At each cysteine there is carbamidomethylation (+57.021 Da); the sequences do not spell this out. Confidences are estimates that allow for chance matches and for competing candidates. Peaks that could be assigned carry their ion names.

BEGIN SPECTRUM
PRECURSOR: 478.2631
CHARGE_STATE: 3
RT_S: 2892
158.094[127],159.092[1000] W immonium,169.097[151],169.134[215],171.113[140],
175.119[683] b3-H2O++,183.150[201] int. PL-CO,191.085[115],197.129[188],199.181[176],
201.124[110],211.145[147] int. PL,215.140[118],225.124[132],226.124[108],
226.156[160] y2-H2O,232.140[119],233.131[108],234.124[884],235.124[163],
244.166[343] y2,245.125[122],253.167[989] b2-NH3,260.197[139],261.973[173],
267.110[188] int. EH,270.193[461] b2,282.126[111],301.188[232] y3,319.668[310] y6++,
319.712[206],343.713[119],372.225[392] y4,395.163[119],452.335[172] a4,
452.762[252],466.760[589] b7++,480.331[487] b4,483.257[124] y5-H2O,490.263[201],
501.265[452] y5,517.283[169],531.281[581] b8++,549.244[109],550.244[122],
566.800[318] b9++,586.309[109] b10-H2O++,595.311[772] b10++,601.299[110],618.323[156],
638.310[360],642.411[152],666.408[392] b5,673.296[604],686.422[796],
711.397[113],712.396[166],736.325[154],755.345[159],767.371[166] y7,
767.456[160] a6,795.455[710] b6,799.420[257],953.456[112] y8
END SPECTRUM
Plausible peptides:
1) LRPLWEHEAGPK	99%
Bond coverage: 8 of 11 | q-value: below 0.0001 | Organism: Bombyx mori | Stretches of unproven order: L1-R2, P3-L4, P11-K12

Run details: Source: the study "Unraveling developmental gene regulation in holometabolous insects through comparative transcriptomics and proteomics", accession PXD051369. Organism(s): Bombyx mori. Sample conditions: material: whole animal; time: pupa, day 3 post-pupation; stage: pupa. Digested with trypsin. Mass spectrometer Orbitrap Exploris 480, fragmentation HCD.